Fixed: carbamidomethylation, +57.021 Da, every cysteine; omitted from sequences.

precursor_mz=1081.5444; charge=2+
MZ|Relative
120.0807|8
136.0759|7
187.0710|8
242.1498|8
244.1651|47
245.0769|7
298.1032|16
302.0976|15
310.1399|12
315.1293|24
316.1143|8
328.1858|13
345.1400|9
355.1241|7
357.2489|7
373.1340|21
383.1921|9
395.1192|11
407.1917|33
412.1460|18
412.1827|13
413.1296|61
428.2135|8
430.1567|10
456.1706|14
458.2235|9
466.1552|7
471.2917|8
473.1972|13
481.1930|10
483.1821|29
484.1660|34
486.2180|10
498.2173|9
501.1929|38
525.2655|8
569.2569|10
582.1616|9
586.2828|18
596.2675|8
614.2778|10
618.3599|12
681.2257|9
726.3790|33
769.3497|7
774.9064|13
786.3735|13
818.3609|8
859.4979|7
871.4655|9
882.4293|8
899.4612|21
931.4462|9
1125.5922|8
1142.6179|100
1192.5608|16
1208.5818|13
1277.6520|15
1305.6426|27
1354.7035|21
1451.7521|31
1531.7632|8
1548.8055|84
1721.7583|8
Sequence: Q(+0.98)GQDAIPPPDPGEQIFNLPK
Confidence in the match: 60%
Also possible: QGQ(+0.98)DAIPPPDPGEQIFNLPK 35%
Same sequence; the site is what is uncertain.
Protein: Microtubule-associated protein RP/EB family member 2 (MAPRE2, Q15555) | Precursor neutral mass: 2161.074 Da
Fragment matches for the leading candidate:
1142.6179 → y10
1548.8055 → y14
413.1296 → b4-NH3
244.1651 → y2
501.1929 → b5
484.1660 → b5-NH3
407.1917 → internal-PPPD
726.3790 → y13²⁺
1451.7521 → y13
483.1821 → b5-H2O
315.1293 → b3
1354.7035 → y12
586.2828 → a6
412.1460 → b4-H2O
298.1032 → b3-NH3
774.9064 → y14²⁺
473.1972 → a5
412.1827 → internal-PGEQ
618.3599 → y5
310.1399 → internal-PPD
614.2778 → b6
430.1567 → b4
187.0710 → b2
1125.5922 → y10-NH3
471.2917 → y4
525.2655 → internal-PGEQI
428.2135 → internal-QDAI
1531.7632 → y14-NH3
242.1498 → internal-QI
120.0807 → immonium F
596.2675 → b6-H2O
357.2489 → y3
859.4979 → y7

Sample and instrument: The sample was obtained from Homo sapiens. Experimental condition: clinical group: histologically normal; time: adult; material: gallbladder; extract: basic reversed-phase peptide fractionation; method: basic reversed-phase fractionation, LTQ Orbitrap Elite; fraction: 07. The protein sample was treated with trypsin for digestion. Frag. method: HCD.